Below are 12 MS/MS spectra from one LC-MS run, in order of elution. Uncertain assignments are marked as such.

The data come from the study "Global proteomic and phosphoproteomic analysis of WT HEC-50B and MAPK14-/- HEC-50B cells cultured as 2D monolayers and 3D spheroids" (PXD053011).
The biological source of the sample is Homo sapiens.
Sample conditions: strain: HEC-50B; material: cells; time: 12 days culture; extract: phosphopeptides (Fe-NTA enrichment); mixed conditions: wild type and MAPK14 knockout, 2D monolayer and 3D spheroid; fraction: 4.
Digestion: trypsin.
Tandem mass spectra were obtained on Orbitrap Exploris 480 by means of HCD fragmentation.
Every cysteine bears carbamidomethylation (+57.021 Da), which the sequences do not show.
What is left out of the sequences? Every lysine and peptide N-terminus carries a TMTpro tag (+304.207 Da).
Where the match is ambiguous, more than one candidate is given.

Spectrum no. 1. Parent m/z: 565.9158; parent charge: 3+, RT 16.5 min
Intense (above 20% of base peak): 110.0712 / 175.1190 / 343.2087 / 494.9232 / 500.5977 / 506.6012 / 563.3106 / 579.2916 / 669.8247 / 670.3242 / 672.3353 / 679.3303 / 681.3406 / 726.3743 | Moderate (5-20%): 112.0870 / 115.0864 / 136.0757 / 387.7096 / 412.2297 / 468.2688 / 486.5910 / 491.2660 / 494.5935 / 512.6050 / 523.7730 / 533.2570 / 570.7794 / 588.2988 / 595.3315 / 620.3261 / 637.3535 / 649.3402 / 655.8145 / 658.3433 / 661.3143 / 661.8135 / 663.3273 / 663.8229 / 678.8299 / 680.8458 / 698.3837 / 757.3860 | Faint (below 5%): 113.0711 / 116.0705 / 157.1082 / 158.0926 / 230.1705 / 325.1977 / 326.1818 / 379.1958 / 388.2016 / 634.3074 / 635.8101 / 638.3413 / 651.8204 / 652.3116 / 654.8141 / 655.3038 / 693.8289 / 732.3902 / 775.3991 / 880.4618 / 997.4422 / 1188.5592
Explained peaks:
ion	m/z
y1 +R	175.1190
y3 +PA	343.2087
b4	563.3106
b5 +Y	726.3743
y1-H2O	157.1082
y1-NH3	158.0926
y3-H2O	325.1977
y3-NH3	326.1818
y4-H3PO4	412.2297
a5	698.3837
parent-H3PO4(3+)	533.2570
immonium H	110.0712
immonium R-NH3	112.0870
immonium Y	136.0757
Best hit: GGSGYHS[Phospho]RS[Phospho]PAR
Match probability: 90%
Close rivals: nothing close
Mods: phosphorylation on S7 and phosphorylation on S9
Share of listed intensity explained: 28%
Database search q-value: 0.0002

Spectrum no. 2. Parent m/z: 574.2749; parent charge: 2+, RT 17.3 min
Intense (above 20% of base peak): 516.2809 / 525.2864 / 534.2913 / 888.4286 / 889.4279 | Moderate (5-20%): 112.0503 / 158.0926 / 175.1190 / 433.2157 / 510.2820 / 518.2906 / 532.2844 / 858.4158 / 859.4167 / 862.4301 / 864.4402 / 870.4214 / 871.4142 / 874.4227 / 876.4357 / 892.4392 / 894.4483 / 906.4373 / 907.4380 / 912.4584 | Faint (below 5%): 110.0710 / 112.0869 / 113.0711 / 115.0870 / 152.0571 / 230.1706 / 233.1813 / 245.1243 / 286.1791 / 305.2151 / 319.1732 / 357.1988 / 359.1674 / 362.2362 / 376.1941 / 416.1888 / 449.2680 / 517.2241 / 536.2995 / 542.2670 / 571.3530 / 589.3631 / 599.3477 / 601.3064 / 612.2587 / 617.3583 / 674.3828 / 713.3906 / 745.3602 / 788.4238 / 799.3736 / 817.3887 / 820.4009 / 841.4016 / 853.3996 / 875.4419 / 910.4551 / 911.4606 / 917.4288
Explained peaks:
ion	m/z
y1 +R	175.1190
y3 +GS	319.1732
y4 +G	376.1941
y5 +G	433.2157
y6 +V	532.2844
b1 +G	362.2362
b2 +S	449.2680
y1-NH3	158.0926
y2-NH3	245.1243
y4-NH3	359.1674
y5-NH3	416.1888
y7-H3PO4	601.3064
b3-H3PO4	518.2906
b4-H3PO4	617.3583
b5-H3PO4	674.3828
b7-H3PO4	788.4238
parent-H3PO4(2+)	525.2864
immonium R-NH3	112.0869
cleaved tag	305.2151
Best hit: GSS[Phospho]VGGGSR
Match probability: 98%
Close rivals: nothing close
Mods: phosphorylation on S3
Share of listed intensity explained: 33%
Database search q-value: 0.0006

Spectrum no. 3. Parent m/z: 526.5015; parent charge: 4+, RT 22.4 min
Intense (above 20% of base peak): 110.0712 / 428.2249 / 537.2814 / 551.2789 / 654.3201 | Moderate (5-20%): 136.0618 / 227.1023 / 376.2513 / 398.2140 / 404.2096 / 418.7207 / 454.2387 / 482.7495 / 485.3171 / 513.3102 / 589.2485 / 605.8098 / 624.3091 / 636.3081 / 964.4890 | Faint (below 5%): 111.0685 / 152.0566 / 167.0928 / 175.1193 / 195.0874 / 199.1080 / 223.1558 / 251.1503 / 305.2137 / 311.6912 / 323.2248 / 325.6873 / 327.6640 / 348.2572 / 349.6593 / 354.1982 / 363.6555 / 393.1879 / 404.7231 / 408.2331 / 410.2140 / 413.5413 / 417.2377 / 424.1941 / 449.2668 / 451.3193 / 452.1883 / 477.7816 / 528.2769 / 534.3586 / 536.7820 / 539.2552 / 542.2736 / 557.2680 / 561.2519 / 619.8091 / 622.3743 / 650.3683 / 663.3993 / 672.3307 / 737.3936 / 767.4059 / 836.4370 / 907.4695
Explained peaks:
ion	m/z
y1 +R	175.1193
b1 +A	376.2513
b2 +H	513.3102
b3 +H	650.3683
b3(2+)	325.6873
b4(2+) +G	354.1982
b5 +E	836.4370
b5(2+)	418.7207
b6 +A	907.4695
b6(2+)	454.2387
b7 +G	964.4890
b7(2+)	482.7495
b8(2+) +H	551.2789
b9(2+) +H	619.8091
b9(3+)	413.5413
y4-H3PO4	428.2249
y5-H3PO4	557.2680
y6-H3PO4	654.3201
y6-H3PO4(2+)	327.6640
y7-H3PO4	767.4059
y9-H2O(2+)	561.2519
b8-H2O(2+)	542.2736
a1	348.2572
a2	485.3171
a3	622.3743
internal-HG-CO	167.0928
internal-HG	195.0874
internal-PE-CO	199.1080
internal-HL-CO	223.1558
internal-PE	227.1023
internal-HL	251.1503
immonium H	110.0712
cleaved tag	305.2137
Best hit: AHHGEAGHHLPEPS[Phospho]SR
Match probability: 60%
Close rivals: AHHGEAGHHLPEPSS[Phospho]R, 40%
The fragments leave the site open.

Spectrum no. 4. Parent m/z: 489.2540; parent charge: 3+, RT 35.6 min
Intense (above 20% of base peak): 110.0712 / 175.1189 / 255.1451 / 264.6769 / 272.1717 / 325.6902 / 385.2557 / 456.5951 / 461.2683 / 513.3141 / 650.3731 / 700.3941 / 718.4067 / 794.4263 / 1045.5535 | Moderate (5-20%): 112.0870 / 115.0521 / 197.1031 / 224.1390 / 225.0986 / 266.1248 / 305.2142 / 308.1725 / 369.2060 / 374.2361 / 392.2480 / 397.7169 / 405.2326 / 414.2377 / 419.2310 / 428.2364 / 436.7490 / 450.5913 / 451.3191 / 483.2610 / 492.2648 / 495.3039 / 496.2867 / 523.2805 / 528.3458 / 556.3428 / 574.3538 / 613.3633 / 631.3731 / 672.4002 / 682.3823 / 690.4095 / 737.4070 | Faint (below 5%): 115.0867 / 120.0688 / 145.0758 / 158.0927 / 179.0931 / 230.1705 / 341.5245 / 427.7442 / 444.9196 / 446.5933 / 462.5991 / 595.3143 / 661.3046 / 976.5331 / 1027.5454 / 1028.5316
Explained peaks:
ion	m/z
y1 +R	175.1189
y2 +P	272.1717
y3 +L	385.2557
y4 +Q	513.3141
y5 +H	650.3731
y5(2+)	325.6902
y6 +S	737.4070
y6(2+)	369.2060
y7 +G	794.4263
y7(2+)	397.7169
b1 +S	392.2480
y1-NH3	158.0927
y2-NH3	255.1451
y4-H2O	495.3039
y4-NH3	496.2867
y9-H3PO4	976.5331
b2-H3PO4	461.2683
b3-H3PO4	574.3538
b4-H3PO4	631.3731
b5-H3PO4	718.4067
b6-H3PO4(2+)	428.2364
b7-H3PO4(2+)	492.2648
parent-H3PO4(3+)	456.5951
internal-SH-CO	197.1031
internal-SH	225.0986
internal-HQ	266.1248
immonium H	110.0712
immonium R-NH3	112.0870
cleaved tag	305.2142
Best hit: SS[Phospho]LGSHQLPR
Match probability: 90%
Close rivals: S[Phospho]SLGSHQLPR, 5%
The fragments leave the site open.
Mods: phosphorylation on S2
Share of listed intensity explained: 65%

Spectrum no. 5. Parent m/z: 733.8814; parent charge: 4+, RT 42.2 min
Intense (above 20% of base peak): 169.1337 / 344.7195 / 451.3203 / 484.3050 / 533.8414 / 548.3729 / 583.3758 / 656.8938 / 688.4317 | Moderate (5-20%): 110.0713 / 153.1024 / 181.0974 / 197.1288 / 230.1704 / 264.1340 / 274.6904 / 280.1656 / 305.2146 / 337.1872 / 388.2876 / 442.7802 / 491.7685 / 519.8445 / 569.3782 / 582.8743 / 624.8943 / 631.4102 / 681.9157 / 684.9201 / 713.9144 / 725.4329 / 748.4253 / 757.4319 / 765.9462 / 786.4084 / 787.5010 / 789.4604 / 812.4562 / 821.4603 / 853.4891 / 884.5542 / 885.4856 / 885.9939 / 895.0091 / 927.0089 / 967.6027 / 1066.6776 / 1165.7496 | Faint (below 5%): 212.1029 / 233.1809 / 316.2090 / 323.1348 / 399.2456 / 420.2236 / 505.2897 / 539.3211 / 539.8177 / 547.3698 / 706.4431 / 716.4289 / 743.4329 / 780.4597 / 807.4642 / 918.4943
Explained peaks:
ion	m/z
y1 +K	451.3203
y2 +P	548.3729
y2(2+)	274.6904
y4 +GT[Phospho]	786.4084
y5 +V	885.4856
y6(2+) +P	491.7685
b3 +KTE	967.6027
b3(2+)	484.3050
b4 +V	1066.6776
b4(2+)	533.8414
b5 +V	1165.7496
b5(2+)	583.3758
b6(2+) +M[Oxidation]	656.8938
b7(2+) +N	713.9144
b8(2+) +S	757.4319
b9(2+) +Q	821.4603
y3-H3PO4	631.4102
y3-H3PO4(2+)	316.2090
y4-H3PO4	688.4317
y4-H3PO4(2+)	344.7195
y5-H3PO4	787.5010
y6-H3PO4	884.5542
y6-H3PO4(2+)	442.7802
b8-H2O(2+)	748.4253
b9-H2O(2+)	812.4562
b11-H3PO4(2+)	927.0089
internal-PV-CO	169.1337
internal-PV	197.1288
cleaved tag	305.2146
Best hit: KTEVVM[Oxidation]NSQQT[Phospho]PVGT[Phospho]PK
Match probability: 75%
Close rivals: KTEVVM[Oxidation]NS[Phospho]QQTPVGT[Phospho]PK, 20%
The fragments leave the site open.

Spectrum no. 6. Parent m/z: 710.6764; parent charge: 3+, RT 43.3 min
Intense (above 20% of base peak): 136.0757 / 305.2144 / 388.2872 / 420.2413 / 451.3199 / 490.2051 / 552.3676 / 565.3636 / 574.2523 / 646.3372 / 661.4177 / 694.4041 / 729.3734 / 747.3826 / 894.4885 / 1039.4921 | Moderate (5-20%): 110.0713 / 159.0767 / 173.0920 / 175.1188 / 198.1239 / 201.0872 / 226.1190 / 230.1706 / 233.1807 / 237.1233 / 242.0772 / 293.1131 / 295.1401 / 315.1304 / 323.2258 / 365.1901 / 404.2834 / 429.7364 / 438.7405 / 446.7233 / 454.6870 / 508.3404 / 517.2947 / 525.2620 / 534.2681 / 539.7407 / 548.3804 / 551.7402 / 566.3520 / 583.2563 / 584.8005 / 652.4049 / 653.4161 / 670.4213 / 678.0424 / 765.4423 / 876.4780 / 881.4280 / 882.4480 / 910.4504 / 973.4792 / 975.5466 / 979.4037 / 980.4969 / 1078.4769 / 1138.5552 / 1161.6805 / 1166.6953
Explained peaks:
ion	m/z
y1 +K	451.3199
y2 +T	552.3676
y3 +T	653.4161
b1 +D	420.2413
b2 +P	517.2947
b3 +E	646.3372
b4 +T	747.3826
b5 +Y	910.4504
b6 +E	1039.4921
b7 +V	1138.5552
y6-H3PO4	894.4885
b4-H2O	729.3734
a5	882.4480
internal-GT	159.0767
internal-YE	293.1131
immonium Y	136.0757
cleaved tag	305.2144
Best hit: DPETYEVDS[Phospho]GTTK
Match probability: 95%
Close rivals: nothing close
Mods: phosphorylation on S9
Share of listed intensity explained: 50%
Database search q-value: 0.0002

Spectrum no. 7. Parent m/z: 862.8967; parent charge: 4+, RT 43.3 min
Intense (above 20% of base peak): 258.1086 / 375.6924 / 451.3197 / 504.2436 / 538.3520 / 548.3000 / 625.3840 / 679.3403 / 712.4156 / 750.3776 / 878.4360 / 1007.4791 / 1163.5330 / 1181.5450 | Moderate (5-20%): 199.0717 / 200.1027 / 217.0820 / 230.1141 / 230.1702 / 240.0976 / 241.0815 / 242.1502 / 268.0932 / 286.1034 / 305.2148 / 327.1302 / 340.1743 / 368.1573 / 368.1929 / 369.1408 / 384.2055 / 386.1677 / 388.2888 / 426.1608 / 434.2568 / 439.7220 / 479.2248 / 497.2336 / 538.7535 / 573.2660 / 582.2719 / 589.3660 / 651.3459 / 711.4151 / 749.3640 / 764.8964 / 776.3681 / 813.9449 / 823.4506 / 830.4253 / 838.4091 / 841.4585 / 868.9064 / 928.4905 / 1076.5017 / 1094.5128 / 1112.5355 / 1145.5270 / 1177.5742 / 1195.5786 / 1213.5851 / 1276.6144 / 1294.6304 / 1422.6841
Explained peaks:
ion	m/z
y1 +K	451.3197
y2 +S	538.3520
y3 +S	625.3840
y4 +S	712.4156
y5 +E	841.4585
y6 +S	928.4905
b1 +E	434.2568
b2 +N	548.3000
b3 +M	679.3403
b4 +A	750.3776
b5 +Q	878.4360
b6 +E	1007.4791
b7 +S	1094.5128
b8 +S	1181.5450
b9 +I	1294.6304
b10 +Q	1422.6841
y5-H2O	823.4506
y8-H3PO4	1112.5355
y9-H3PO4	1213.5851
b7-H2O	1076.5017
b8-H2O	1163.5330
b9-H2O	1276.6144
a3	651.3459
internal-ES-H2O	199.0717
internal-AQ	200.1027
internal-ES	217.0820
internal-QE-CO	230.1141
internal-QE-H2O	240.0976
internal-IQ	242.1502
internal-QE	258.1086
internal-QEQ-H2O	368.1573
internal-QEQ	386.1677
cleaved tag	305.2148
Best hit: ENMAQESSIQEQGVTSNTS[Phospho]DSESSSK
Match probability: 80%
Close rivals: ENMAQESSIQEQGVTSNT[Phospho]SDSESSSK, 10%
The fragments leave the site open.

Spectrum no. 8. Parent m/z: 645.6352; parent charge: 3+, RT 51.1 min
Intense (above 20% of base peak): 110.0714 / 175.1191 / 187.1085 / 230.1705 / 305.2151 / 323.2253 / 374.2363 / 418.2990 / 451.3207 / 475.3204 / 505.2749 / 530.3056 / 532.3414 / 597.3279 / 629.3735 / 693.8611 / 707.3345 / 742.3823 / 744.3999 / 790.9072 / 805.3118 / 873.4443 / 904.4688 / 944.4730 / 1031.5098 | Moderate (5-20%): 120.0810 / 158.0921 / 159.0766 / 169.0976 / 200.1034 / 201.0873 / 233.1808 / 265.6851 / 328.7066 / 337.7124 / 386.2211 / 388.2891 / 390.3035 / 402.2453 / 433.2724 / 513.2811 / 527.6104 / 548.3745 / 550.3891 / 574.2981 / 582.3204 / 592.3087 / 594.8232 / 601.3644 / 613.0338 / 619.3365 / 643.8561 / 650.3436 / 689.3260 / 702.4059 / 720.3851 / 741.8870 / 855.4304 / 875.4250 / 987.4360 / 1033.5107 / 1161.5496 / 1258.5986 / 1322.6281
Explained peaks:
ion	m/z
y1 +R	175.1191
y3 +NL	402.2453
y4 +Q	530.3056
y5 +V	629.3735
y6 +D	744.3999
y7 +E	873.4443
y8 +A	944.4730
y9 +S	1031.5098
b4	805.3118
y1-NH3	158.0921
y4-NH3	513.2811
y7-H2O	855.4304
b2-H3PO4	505.2749
b3-H3PO4	592.3087
b4-H3PO4	707.3345
cleaved tag	305.2151
Best hit: S[Phospho]MSDVSAEDVQNLR
Match probability: 70%
Close rivals: SMS[Phospho]DVSAEDVQNLR, 25%
The fragments leave the site open.

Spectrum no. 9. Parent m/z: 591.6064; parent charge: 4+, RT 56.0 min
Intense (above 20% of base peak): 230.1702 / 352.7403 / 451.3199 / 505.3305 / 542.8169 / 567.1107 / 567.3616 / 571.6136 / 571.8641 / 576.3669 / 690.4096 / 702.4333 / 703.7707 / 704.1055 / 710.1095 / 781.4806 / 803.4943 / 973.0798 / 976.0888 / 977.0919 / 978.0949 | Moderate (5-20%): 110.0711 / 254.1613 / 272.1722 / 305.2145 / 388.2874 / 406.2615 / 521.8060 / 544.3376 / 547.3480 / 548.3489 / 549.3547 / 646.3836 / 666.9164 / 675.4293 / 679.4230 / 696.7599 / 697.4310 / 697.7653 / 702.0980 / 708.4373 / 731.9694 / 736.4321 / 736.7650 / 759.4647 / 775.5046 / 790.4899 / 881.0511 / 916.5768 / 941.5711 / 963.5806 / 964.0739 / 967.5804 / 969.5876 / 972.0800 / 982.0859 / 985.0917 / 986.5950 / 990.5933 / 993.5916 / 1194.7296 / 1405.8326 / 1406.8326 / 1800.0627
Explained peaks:
ion	m/z
y1 +K	451.3199
y3(2+) +PR	352.7403
b1 +T	406.2615
b2 +V	505.3305
b3 +A	576.3669
b4 +N	690.4096
b5 +L	803.4943
b6 +L	916.5768
y7-H3PO4(2+)	675.4293
y8-H3PO4(2+)	731.9694
y11-H3PO4(2+)	881.0511
b10-H3PO4(2+)	781.4806
parent-H3PO4(4+)	567.1107
cleaved tag	305.2145
parent-H3PO4(4+) 13C	567.3616
Best hit: TVANLLSGKS[Phospho]PRK
Match probability: 95%
Close rivals: TVANLLS[Phospho]GKSPRK, 5%
The fragments leave the site open.
Mods: phosphorylation on S10
Share of listed intensity explained: 40%
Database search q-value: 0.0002

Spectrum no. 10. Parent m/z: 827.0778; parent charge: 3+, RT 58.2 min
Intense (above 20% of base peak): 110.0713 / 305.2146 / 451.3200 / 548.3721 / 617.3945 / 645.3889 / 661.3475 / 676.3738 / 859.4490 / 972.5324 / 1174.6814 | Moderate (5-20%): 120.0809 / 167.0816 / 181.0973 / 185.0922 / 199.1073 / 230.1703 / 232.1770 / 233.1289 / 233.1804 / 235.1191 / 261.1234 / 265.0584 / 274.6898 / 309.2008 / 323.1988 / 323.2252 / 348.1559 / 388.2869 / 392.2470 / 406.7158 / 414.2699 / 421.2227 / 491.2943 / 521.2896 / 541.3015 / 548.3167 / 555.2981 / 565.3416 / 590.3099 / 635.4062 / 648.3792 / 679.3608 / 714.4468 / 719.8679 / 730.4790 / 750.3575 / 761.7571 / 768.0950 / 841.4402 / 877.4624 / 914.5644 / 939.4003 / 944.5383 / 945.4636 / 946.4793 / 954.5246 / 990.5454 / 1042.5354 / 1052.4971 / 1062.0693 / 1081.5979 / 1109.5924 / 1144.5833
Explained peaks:
ion	m/z
y1 +K	451.3200
y2 +P	548.3721
y2(2+)	274.6898
b1 +S	392.2470
b2 +E	521.2896
y3-H3PO4	617.3945
y3-H3PO4(2+)	309.2008
y4-H3PO4	730.4790
y5-H3PO4(2+)	414.2699
y6-H3PO4	914.5644
y8-H3PO4	1174.6814
b3-H3PO4	590.3099
b4-H3PO4	661.3475
b6-H3PO4	859.4490
b7-H3PO4	972.5324
b7-H2O	1052.4971
b8-H3PO4	1109.5924
b8-H3PO4(2+)	555.2981
internal-SP-H2O	167.0816
internal-PT-H2O	181.0973
internal-SP	185.0922
internal-PT	199.1073
internal-PY-CO	233.1289
internal-HP	235.1191
internal-PY	261.1234
internal-S[Phospho]P	265.0584
internal-PYS	348.1559
immonium H	110.0713
cleaved tag	305.2146
Best hit: SES[Phospho]APTLHPYSPLS[Phospho]PK
Match probability: 70%
Close rivals: SESAPT[Phospho]LHPYSPLS[Phospho]PK, 30%
The fragments leave the site open.

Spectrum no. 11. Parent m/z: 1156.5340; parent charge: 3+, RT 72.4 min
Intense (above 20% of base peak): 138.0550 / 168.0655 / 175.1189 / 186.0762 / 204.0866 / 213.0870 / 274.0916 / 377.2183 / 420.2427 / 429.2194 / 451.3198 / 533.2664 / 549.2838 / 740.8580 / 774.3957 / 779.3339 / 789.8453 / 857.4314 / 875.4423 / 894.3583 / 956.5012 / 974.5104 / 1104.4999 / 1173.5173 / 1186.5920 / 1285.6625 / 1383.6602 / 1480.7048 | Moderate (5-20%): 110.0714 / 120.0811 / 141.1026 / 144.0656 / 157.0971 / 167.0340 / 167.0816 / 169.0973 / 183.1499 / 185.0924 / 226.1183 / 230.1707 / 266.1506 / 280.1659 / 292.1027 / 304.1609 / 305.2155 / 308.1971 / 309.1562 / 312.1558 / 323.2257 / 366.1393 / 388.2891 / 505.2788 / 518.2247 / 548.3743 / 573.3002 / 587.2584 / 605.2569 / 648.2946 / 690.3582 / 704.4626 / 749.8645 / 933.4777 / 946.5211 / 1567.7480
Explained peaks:
ion	m/z
y1 +R	175.1189
y2 +E	304.1609
y4 +TQ	533.2664
y5 +D	648.2946
y6 +M	779.3339
y7 +D	894.3583
y9 +PI	1104.4999
y13(2+)	789.8453
b1 +D	420.2427
b2 +E	549.2838
b4 +PQ	774.3957
b5 +T	875.4423
b6 +V	974.5104
b8 +PD	1186.5920
b9 +V	1285.6625
y10-H3PO4	1173.5173
y10-H3PO4(2+)	587.2584
y12-H3PO4	1383.6602
y13-H3PO4	1480.7048
y13-H3PO4(2+)	740.8580
y14-H3PO4	1567.7480
b5-H2O	857.4314
b6-H2O	956.5012
a6	946.5211
internal-PS-CO	157.0971
internal-PS-H2O	167.0816
internal-PS	185.0924
internal-PD	213.0870
internal-PQ	226.1183
internal-PPL	308.1971
internal-VPD	312.1558
internal-PSFGE	518.2247
internal-PSFGES	605.2569
immonium F	120.0811
cleaved tag	305.2155
Best hit: DEPQTVPDVPSFGESPPLS[Phospho]PIDMDTQER
Match probability: 99%
Close rivals: nothing close
Mods: phosphorylation on S19
Share of listed intensity explained: 65%

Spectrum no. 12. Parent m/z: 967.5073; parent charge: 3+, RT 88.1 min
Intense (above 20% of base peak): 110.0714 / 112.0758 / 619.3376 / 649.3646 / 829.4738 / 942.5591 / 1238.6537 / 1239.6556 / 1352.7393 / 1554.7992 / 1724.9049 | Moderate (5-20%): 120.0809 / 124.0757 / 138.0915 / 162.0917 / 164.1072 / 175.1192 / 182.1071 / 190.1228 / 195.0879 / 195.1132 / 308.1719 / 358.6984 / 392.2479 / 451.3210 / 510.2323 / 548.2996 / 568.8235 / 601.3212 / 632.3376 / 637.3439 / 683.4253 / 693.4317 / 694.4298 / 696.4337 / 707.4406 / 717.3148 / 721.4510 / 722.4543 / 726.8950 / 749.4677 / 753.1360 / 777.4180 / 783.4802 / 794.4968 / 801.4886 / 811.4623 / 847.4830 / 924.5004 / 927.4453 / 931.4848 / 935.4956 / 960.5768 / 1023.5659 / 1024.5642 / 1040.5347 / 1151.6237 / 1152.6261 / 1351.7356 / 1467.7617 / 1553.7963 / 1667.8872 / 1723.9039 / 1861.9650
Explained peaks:
ion	m/z
y1 +R	175.1192
y5	649.3646
y6 +Q	777.4180
y7 +F	924.5004
y8 +V	1023.5659
y9 +Q	1151.6237
y10 +S	1238.6537
y11 +L	1351.7356
y13 +SD	1553.7963
y15 +GL	1723.9039
b1 +S	392.2479
b4 +SS[Phospho]A	717.3148
b6 +PL	927.4453
b7 +I	1040.5347
y5-NH3	632.3376
b3-H3PO4	548.2996
b4-H3PO4	619.3376
b6-H3PO4	829.4738
b7-H3PO4	942.5591
b9-H3PO4(2+)	568.8235
internal-HG	195.0879
internal-IHG	308.1719
immonium H	110.0714
immonium F	120.0809
y8 13C	1024.5642
y9 13C	1152.6261
y10 13C	1239.6556
Best hit: SSS[Phospho]APLIHGLSDLSQVFQPYTLR
Match probability: 50%
Close rivals: SS[Phospho]SAPLIHGLSDLSQVFQPYTLR, 35%
The fragments leave the site open.